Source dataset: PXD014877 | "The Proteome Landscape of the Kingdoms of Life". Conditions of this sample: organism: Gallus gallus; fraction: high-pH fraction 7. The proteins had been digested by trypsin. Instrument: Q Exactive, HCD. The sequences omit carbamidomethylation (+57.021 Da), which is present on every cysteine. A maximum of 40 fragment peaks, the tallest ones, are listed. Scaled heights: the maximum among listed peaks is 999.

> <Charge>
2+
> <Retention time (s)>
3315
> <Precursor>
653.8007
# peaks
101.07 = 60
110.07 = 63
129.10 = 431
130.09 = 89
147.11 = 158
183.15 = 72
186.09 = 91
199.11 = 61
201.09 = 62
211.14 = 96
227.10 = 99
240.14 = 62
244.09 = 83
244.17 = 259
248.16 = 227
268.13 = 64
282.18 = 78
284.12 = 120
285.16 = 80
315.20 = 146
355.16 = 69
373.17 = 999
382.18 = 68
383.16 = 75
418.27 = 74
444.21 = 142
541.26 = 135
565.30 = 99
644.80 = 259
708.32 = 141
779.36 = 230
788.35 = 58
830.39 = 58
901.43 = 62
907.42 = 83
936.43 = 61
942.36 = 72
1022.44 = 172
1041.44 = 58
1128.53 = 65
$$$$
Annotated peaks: no ion series assigned
First choice: no peptide assigned
Observed mass: 1305.587 Da